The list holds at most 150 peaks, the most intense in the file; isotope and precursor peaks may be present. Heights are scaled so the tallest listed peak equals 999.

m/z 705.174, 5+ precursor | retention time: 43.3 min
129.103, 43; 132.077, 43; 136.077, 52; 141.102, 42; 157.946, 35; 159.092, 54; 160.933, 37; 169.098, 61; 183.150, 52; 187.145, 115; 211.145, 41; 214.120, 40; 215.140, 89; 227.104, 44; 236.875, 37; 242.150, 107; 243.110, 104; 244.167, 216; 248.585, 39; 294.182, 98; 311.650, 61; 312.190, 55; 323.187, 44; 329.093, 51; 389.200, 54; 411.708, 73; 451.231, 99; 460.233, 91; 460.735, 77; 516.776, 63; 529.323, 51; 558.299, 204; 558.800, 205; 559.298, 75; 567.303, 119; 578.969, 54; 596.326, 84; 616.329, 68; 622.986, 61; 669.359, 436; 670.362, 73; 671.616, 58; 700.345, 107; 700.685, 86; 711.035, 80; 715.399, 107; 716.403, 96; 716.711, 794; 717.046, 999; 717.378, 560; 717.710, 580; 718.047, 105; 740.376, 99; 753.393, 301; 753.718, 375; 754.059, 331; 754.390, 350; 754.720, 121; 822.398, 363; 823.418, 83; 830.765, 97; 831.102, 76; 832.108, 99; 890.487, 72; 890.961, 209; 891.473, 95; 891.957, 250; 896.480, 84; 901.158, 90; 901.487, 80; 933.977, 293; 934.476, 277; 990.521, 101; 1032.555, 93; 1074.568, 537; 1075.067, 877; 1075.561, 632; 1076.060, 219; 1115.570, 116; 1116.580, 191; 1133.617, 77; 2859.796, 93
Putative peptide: NQEIHLSPITLQPALSEAKTVHSMVQPEQAPK 90%
PTMs: none
Calculated monoisotopic mass: 3520.8348 Da
Cleavages seen: 12 of 31
Species: Homo sapiens
Residues the ladder does not order: N1-Q2, E3-H5, L6-S7, L11-Q12, P13-A14, S16-M24, V25-Q26, P27-A30, P31-K32
Assigned peaks:
| m/z | ion |
|---|---|
| 129.103 | y1-18 |
| 141.102 | int. PA-28 |
| 169.098 | int. PA |
| 183.150 | int. PI-28 |
| 187.145 | int. IT-28 |
| 211.145 | int. PI |
| 215.140 | int. IT |
| 227.104 | int. PE |
| 242.150 | int. LQ |
| 243.110 | b2 |
| 244.167 | y2 |
| 311.650 | b5^2 |
| 411.708 | b7^2 |
| 451.231 | b8-18^2 |
| 460.233 | b8^2 |
| 460.735 | b8^2 isotope |
| 516.776 | b9^2 |
| 558.299 | b10-18^2 |
| 558.800 | b10-17^2 |
| 559.298 | b10-17^2 isotope |
| 567.303 | b10^2 |
| 622.986 | y17^3 |
| 669.359 | y6 |
| 670.362 | y6 isotope |
| 716.711 | y20^3 |
| 717.046 | y20^3 isotope |
| 717.378 | y20^3 2nd isotope |
| 717.710 | y20^3 3rd isotope |
| 822.398 | b7 |
| 830.765 | y23^3 |
| 831.102 | y23^3 isotope |
| 896.480 | y8 |
| 933.977 | y17^2 |
| 934.476 | y17^2 isotope |
| 990.521 | y18^2 |
| 1032.555 | b9 |
| 1074.568 | y20^2 |
| 1075.067 | y20^2 isotope |
| 1075.561 | y20^2 2nd isotope |
| 1076.060 | y20^2 3rd isotope |
| 1115.570 | b10-18 |
| 1116.580 | b10-17 |
| 1133.617 | b10 |

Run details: Sample from Homo sapiens. Peptides were produced with trypsin as the protease. Precursor fragmentation: HCD.